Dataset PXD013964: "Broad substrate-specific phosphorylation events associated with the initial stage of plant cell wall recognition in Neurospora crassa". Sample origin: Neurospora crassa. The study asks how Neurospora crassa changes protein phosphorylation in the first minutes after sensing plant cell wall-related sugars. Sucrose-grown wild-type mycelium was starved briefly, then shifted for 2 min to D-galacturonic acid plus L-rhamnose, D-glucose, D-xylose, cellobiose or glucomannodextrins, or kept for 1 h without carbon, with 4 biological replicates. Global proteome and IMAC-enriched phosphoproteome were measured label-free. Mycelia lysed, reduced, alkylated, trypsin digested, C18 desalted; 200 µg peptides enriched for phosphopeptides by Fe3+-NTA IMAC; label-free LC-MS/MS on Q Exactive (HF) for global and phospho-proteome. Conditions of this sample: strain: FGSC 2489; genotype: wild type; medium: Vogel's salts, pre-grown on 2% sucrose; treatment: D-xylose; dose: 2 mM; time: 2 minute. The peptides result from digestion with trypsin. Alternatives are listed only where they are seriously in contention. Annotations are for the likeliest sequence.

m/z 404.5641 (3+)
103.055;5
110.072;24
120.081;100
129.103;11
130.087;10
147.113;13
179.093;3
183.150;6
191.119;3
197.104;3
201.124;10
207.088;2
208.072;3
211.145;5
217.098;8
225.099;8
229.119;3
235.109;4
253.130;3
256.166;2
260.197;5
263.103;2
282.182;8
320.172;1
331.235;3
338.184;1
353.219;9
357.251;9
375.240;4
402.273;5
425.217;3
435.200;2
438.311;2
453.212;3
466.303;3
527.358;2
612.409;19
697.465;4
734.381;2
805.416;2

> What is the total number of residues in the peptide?
Its length is 11 residues.

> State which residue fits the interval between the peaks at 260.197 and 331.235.
The distance between the peaks is 71.038, which fits the residue mass of alanine (A), 71.037.

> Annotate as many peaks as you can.
110.072 (H immonium) | 120.081 (F immonium) | 129.103 (y1-18) | 130.087 (y1-17) | 147.113 (y1) | 183.150 (int PI-28) | 197.104 (int SH-28) | 201.124 (int LS) | 207.088 (int SH-18) | 211.145 (int PI) | 225.099 (int SH) | 229.119 (int DL) | 235.109 (a2) | 256.166 (int IAA) | 260.197 (y2) | 263.103 (b2) | 282.182 (int PIA) | 320.172 (int LSH-18) | 331.235 (y3) | 338.184 (int LSH) | 353.219 (int PIAA) | 375.240 (y7(2+)) | 402.273 (y4) | 453.212 (int DLSH) | 466.303 (int PIAAL) | 612.409 (y6)

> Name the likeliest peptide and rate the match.
FDLSHPIAALK (0.99)

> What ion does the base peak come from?
The peak at m/z 120.081 is the ion F immonium, which here means the immonium ion of phenylalanine.

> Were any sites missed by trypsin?
No site was missed.

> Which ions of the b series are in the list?
b2.

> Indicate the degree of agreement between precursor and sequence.
m/z calculated: 404.5643. Resulting error: -0.4 ppm.